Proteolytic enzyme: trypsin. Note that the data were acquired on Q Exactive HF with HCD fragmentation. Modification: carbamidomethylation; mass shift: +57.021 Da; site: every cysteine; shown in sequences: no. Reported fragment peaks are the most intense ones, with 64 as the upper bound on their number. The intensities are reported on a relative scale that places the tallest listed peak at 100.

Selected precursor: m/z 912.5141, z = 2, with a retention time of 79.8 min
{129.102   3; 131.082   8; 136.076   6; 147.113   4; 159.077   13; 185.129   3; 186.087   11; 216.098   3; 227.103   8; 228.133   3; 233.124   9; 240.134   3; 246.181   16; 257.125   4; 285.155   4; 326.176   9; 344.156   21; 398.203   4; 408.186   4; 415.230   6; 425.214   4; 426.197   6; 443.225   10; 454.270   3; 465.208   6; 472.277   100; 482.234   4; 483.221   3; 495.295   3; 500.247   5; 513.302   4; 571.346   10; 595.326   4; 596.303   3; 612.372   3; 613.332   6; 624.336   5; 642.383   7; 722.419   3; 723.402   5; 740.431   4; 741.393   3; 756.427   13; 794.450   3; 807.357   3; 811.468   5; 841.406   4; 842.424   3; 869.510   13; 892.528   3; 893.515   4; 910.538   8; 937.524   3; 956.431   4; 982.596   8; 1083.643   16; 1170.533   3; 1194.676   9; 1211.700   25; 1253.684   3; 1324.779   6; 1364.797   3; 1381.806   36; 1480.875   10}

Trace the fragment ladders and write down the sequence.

The precursor m/z of 912.5141 at charge 2+ translates to a neutral mass of 1823.014 Da.

From a start of water plus a proton (19.018), the y ions read from the C-terminal end:
y1 147.113: +128.095 = K
y2 246.181: +99.068 = V
y4 472.277: +226.096 = a gap, perhaps E + P
y5 571.346: +99.069 = V
y6 642.383: +71.037 = A
y7 756.427: +114.044 = N
y8 869.510: +113.083 = L/I
y9 982.596: +113.086 = L/I
y10 1083.643: +101.047 = T
y11 1211.700: +128.057 = Q
y12 1324.779: +113.079 = L/I
y13 1381.806: +57.027 = G
y14 1480.875: +99.069 = V
Going from the last y ion to the whole peptide (MH+): 343.15 = a gap, left open

Series: b; read from: N-terminus; start: a proton (1.007):
b2 159.077: +158.070 = a gap, perhaps A + S, or G + T
b3 216.098: +57.021 = G
b4 344.156: +128.058 = Q
b5 443.225: +99.069 = V
b6 500.247: +57.022 = G
b7 613.332: +113.085 = L/I
b8 741.393: +128.061 = Q
b? 1253.684: +512.291 = a gap, left open

These steps get as far as <gap 158.070>GQVGLQTLLNAV<gap 226.096>VK, leaving the gaps open. L is written for L/I.

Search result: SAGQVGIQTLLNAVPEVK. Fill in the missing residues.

158.070 = SA (calculated 158.069)
226.096 = PE (calculated 226.095)
Whole peptide: calculated 1823.015 Da, measured 1823.014.

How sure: almost certain, 99%
Explained peaks:
129.102 y1-18
131.082 a2
147.113 y1
159.077 b2
186.087 int GQ
216.098 b3
227.103 int PE
228.133 int QV
246.181 y2
257.125 int AGQ
285.155 int GQV
344.156 b4
415.230 a5
425.214 b5-18
426.197 b5-17
443.225 b5
454.270 y4-18
472.277 y4
482.234 b6-18
483.221 b6-17
500.247 b6
571.346 y5
595.326 b7-18
596.303 b7-17
613.332 b7
642.383 y6
741.393 b8
756.427 y7
869.510 y8
982.596 y9
1083.643 y10
1194.676 y11-17
1211.700 y11
1253.684 b13
1324.779 y12
1381.806 y13
1480.875 y14